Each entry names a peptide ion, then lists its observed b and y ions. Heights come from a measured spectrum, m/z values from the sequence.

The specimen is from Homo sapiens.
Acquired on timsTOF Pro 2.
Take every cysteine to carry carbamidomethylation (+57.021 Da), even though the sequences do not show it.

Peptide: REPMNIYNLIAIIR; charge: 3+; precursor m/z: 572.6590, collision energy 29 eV
mz 314.647 abund 82 b5(2+), mz 383.204 abund 27 b3, mz 401.287 abund 27 y3, mz 452.721 abund 76 b7(2+), mz 472.324 abund 100 y4, mz 514.244 abund 78 b4,
mz 566.284 abund 88 b9(2+), mz 585.408 abund 58 y5, mz 628.287 abund 81 b5, mz 698.492 abund 14 y6, mz 741.371 abund 35 b6, mz 812.535 abund 94 y7,
mz 904.435 abund 44 b7, mz 975.599 abund 29 y8, mz 1018.477 abund 52 b8, mz 1088.683 abund 26 y9, mz 1131.562 abund 12 b9, mz 1244.646 abund 55 b10

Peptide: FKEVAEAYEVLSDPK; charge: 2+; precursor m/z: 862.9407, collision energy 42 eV
mz 244.166 abund 58 y2, mz 276.171 abund 46 b2, mz 359.193 abund 91 y3, mz 405.213 abund 55 b3, mz 446.225 abund 61 y4, mz 504.282 abund 87 b4,
mz 559.309 abund 42 y5, mz 575.319 abund 68 b5, mz 658.377 abund 11 y6, mz 704.361 abund 45 b6, mz 775.398 abund 25 b7, mz 787.420 abund 56 y7,
mz 938.462 abund 51 b8, mz 950.483 abund 100 y8, mz 1021.520 abund 85 y9, mz 1067.504 abund 27 b9, mz 1150.563 abund 12 y10, mz 1166.573 abund 59 b10,
mz 1221.600 abund 24 y11, mz 1279.657 abund 23 b11, mz 1320.668 abund 44 y12, mz 1366.689 abund 26 b12, mz 1449.711 abund 59 y13, mz 1481.716 abund 38 b13

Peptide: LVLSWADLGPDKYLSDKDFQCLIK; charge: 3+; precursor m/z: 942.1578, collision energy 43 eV
mz 526.284 abund 91 y8(2+), mz 533.312 abund 100 y4, mz 670.392 abund 54 b6, mz 808.439 abund 32 y6, mz 935.474 abund 14 y15(2+), mz 963.985 abund 57 y16(2+),
mz 1020.527 abund 46 y17(2+), mz 1052.578 abund 30 b10, mz 1078.041 abund 71 y18(2+), mz 1166.587 abund 13 y9, mz 1167.604 abund 68 b11, mz 1206.599 abund 34 y20(2+),
mz 1250.115 abund 38 y21(2+), mz 1306.657 abund 66 y22(2+), mz 1658.879 abund 14 b15

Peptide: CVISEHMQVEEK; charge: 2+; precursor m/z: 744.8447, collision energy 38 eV
mz 260.106 abund 20 b2, mz 276.155 abund 26 y2, mz 373.190 abund 27 b3, mz 405.198 abund 47 y3, mz 460.222 abund 18 b4, mz 504.266 abund 65 y4,
mz 589.265 abund 20 b5, mz 632.325 abund 100 y5, mz 726.324 abund 39 b6, mz 763.365 abund 8 y6, mz 857.364 abund 38 b7, mz 900.424 abund 51 y7,
mz 985.423 abund 31 b8, mz 1029.467 abund 56 y8, mz 1084.491 abund 22 b9, mz 1116.499 abund 57 y9, mz 1213.534 abund 23 b10, mz 1229.583 abund 47 y10,
mz 1342.577 abund 17 b11